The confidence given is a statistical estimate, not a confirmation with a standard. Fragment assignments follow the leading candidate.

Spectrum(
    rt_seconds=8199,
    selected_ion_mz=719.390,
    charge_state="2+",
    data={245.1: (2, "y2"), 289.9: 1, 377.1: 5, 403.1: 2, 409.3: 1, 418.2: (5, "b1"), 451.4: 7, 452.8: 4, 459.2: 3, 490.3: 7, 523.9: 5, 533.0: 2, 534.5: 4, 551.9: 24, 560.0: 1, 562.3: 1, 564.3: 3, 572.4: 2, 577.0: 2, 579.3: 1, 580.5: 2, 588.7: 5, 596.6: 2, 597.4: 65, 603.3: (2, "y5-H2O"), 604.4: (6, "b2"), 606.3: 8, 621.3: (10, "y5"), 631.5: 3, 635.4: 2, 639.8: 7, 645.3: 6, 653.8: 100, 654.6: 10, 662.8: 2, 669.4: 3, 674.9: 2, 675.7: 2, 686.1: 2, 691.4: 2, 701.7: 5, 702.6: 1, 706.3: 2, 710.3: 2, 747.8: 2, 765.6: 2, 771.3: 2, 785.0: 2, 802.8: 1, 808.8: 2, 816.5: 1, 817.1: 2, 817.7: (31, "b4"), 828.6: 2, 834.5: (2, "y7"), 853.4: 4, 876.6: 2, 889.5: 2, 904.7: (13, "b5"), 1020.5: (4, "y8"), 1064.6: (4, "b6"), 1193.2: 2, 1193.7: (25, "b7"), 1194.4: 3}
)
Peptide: (tmtpro)-LWNVSC(cam)ELL (prob. 0.99)
Modified residues: a TMTpro tag on the N-terminus and carbamidomethylation on C6; Calculated monoisotopic mass: 1436.7658 Da; Bond coverage: 6 of 8; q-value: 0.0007; Protein match: Retinol dehydrogenase 12 (Rdh12, Q8BYK4); Species: Mus musculus; Observed mass: 1436.765 Da; Order not fixed by the main ion series: N3-V4

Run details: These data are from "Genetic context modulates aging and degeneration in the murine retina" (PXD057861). The specimen is from Mus musculus. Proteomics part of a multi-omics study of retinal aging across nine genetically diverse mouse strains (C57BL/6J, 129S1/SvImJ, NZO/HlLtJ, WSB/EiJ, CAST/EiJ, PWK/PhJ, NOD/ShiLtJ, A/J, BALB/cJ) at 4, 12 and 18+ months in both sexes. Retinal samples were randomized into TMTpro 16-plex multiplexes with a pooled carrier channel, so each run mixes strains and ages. The sample: material: retina; mixed conditions: nine mouse strains at 4, 12 and 18 months, both sexes, plus pooled carrier channel. Protein digestion was performed with trypsin. How were the spectra acquired? On Orbitrap Eclipse, using CID. Fragment tolerance: 0.5 m/z.